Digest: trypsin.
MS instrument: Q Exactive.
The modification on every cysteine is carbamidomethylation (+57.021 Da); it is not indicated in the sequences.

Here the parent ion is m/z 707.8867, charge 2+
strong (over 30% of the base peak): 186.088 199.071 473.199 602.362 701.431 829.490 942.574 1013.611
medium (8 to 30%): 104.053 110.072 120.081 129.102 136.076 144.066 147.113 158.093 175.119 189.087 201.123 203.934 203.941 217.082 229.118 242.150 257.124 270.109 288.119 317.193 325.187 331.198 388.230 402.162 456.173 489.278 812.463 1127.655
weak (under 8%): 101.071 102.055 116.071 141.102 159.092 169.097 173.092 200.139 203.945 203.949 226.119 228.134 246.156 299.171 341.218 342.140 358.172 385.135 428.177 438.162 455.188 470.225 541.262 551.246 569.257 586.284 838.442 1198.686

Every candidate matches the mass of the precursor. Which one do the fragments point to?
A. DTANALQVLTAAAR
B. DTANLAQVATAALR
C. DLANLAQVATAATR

Which one? A, DTANALQVLTAAAR. How many b and y ions does each candidate match? 17 for A, 11 for B and 2 for C.

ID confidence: 99%
Peak labels: 101.071 imm. Q, 158.093 y1-NH3, 173.092 internal TA, 175.119 y1, 186.088 internal AN, 189.087 a2, 199.071 b2-H2O, 200.139 internal QV-CO, 217.082 b2, 228.134 internal QV, 242.150 internal LQ, 246.156 y2, 257.124 internal ANA, 270.109 b3-H2O, 288.119 b3, 299.171 internal NAL, 317.193 y3, 341.218 internal LQV, 358.172 internal TANA, 385.135 b4-NH3, 388.230 y4, 402.162 b4, 455.188 b5-H2O, 456.173 b5-NH3, 473.199 b5, 489.278 y5, 569.257 b6-NH3, 586.284 b6, 602.362 y6, 701.431 y7, 812.463 y8-NH3, 829.490 y8, 942.574 y9, 1013.611 y10, 1127.655 y11, 1198.686 y12